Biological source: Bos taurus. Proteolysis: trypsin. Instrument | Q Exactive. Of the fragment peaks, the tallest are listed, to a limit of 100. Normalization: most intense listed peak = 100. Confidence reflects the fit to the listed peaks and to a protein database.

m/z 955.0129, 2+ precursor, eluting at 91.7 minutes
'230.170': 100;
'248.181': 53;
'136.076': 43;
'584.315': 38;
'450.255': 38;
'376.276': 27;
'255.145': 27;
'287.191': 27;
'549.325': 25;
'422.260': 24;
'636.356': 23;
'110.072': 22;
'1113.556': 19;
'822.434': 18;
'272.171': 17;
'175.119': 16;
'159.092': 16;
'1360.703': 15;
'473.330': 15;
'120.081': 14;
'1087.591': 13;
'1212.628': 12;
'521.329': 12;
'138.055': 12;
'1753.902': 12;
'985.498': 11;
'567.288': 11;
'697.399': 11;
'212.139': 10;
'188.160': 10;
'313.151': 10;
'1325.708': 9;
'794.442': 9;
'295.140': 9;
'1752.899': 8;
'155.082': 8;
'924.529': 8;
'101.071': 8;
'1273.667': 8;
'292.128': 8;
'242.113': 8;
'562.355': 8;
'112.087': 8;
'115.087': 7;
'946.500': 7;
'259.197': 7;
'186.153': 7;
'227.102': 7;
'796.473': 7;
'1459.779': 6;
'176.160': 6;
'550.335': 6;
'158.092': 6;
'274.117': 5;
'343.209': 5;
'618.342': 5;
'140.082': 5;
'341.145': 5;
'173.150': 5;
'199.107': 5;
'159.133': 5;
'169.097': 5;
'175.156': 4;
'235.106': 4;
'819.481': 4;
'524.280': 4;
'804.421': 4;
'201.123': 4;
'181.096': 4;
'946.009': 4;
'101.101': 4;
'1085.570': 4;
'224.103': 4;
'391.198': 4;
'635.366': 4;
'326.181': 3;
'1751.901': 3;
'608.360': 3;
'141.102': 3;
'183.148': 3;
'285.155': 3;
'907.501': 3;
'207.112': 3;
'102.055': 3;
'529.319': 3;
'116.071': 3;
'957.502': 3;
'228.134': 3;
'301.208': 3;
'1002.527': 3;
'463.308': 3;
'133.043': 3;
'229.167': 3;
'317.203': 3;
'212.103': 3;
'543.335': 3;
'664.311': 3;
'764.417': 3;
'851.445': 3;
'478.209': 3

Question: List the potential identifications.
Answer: (tmt)-GYVSWYQVIPGSAPR, probability 99%

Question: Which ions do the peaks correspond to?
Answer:
cleaved tag 230.170
immonium Y 136.076
y6 584.315
b2 450.255
y2-17 255.145
b1 287.191
b3 549.325
a2 422.260
b4 636.356
b7 1113.556
b5 822.434
y2 272.171
y1 175.119
immonium W 159.092
y12 1360.703
y10 1087.591
b8 1212.628
a3 521.329
b6 985.498
y6-17 567.288
y7 697.399
int. PGSA 313.151
b9 1325.708
a5 794.442
int. PG 155.082
y9 924.529
immonium Q 101.071
y11 1273.667
int. YQ 292.128
int. PGS 242.113
immonium R-17 112.087
precursor-17^2 946.500
a1 259.197
y8 796.473
y13 1459.779
y1-17 158.092
int. SW 274.117
y3 343.209
b4-18 618.342
int. AP 169.097
b5-18 804.421
precursor-18^2 946.009
int. PGS-18 224.103
int. YQV 391.198
y3-17 326.181
a4 608.360
int. AP-28 141.102
y9-17 907.501
a6 957.502
int. QV 228.134
int. WYQ 478.209

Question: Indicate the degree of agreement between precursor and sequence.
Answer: Theory gives m/z 955.0121; the error is then +0.8 ppm.